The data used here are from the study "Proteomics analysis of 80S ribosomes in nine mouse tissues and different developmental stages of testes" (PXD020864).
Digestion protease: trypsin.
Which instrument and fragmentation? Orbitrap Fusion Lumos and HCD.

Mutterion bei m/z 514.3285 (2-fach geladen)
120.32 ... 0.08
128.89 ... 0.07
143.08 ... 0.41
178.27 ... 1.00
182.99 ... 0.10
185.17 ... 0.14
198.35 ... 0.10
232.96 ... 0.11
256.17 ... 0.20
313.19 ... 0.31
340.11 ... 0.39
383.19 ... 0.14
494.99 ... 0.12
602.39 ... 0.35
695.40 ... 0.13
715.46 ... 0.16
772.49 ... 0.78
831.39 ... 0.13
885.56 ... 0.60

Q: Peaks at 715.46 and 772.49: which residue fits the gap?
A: Gap 57.03: glycine (G), residue mass 57.02.

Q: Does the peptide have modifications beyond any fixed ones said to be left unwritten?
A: Yes. Mods: carbamylation on the N-terminus.

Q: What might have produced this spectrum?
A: (+43.01)-VLGLTLLQK - 0.85

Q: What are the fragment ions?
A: 143.08 -> b1, 256.17 -> b2, 313.19 -> b3, 602.39 -> y5, 715.46 -> y6, 772.49 -> y7, 885.56 -> y8

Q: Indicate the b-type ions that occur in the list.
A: b1, b2 and b3.

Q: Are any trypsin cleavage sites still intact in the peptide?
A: No, none.